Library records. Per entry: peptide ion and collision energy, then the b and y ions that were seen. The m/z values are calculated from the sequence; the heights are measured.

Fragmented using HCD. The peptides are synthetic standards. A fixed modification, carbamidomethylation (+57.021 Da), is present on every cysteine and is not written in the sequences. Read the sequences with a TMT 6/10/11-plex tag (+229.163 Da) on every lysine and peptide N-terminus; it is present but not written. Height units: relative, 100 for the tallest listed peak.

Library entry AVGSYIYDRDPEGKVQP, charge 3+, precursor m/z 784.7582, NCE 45
1098.57 | 23 b8 / 1026.53 | 3 y16 2+ / 983.54 | 15 b7 / 886.52 | 7 y6 / 820.48 | 30 b6
798.40 | 5 b12 2+ / 757.48 | 12 y5 / 707.39 | 68 b5 / 685.37 | 18 y10 2+ / 627.85 | 12 y9 2+
544.33 | 72 b4 / 492.29 | 8 y7 2+ / 457.30 | 26 b3 / 400.28 | 34 b2 / 301.21 | 100 b1
244.13 | 7 y2 / 116.07 | 15 y1

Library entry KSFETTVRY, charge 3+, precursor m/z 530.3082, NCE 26
1002.49 | 27 y8 / 915.46 | 15 y7 / 768.39 | 19 y6 / 639.35 | 44 y5 / 626.37 | 85 b7 2+
576.84 | 100 b6 2+ / 526.31 | 44 b5 2+ / 475.79 | 76 b4 2+ / 411.27 | 21 b3 2+ / 337.73 | 15 b2 2+
294.22 | 31 b1 2+ / 182.08 | 27 y1

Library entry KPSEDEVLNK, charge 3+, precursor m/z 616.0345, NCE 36
1470.82 | 3 b9 / 1356.78 | 4 b8 / 1259.67 | 24 y9 / 1243.69 | 6 b7 / 1162.62 | 2 y8
1144.62 | 10 b6 / 1075.58 | 4 y7 / 1015.58 | 6 b5 / 946.54 | 7 y6 / 831.51 | 25 y5
735.91 | 13 b9 2+ / 702.47 | 16 y4 / 678.89 | 27 b8 2+ / 630.34 | 4 y9 2+ / 622.35 | 62 b7 2+
603.40 | 50 y3 / 587.43 | 21 b1 / 572.82 | 100 b6 2+ / 508.29 | 99 b5 2+ / 490.32 | 44 y2
450.78 | 12 b4 2+ / 386.26 | 4 b3 2+ / 376.28 | 19 y1 / 294.22 | 21 b1 2+

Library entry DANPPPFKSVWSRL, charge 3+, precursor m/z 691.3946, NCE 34
1445.85 | 7 y10 / 1348.79 | 7 y9 / 864.49 | 7 y13 2+ / 828.97 | 7 y12 2+ / 771.95 | 40 y11 2+
756.43 | 10 b10 2+ / 747.41 | 10 y6 / 723.43 | 20 y10 2+ / 706.90 | 10 b9 2+ / 674.90 | 7 y9 2+
663.38 | 13 b8 2+ / 660.38 | 10 y5 / 627.33 | 10 b4 / 561.31 | 7 y4 / 530.28 | 100 b3
416.23 | 23 b2 / 345.20 | 37 b1

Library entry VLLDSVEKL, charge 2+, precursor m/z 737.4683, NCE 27
1145.70 | 41 y8 / 1032.61 | 28 y7 / 985.58 | 16 b7 / 919.53 | 38 y6 / 856.53 | 12 b6
804.50 | 95 y5 / 757.47 | 7 b5 / 717.47 | 12 y4 / 671.92 | 95 b8 2+ / 670.43 | 100 b4
618.40 | 18 y3 / 555.41 | 41 b3 / 489.36 | 29 y2 / 442.32 | 40 b2 / 329.24 | 62 b1

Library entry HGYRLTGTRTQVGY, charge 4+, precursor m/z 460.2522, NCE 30
750.92 | 2 b11 2+ / 743.42 | 1 b4 / 736.39 | 1 y13 2+ / 552.98 | 100 b13 3+ / 533.97 | 24 b12 3+
500.95 | 95 b11 3+ / 458.26 | 6 b10 3+ / 424.58 | 3 b9 3+ / 372.21 | 3 b4 2+ / 367.23 | 1 b1
239.10 | 28 y2 / 184.12 | 3 b1 2+ / 182.08 | 51 y1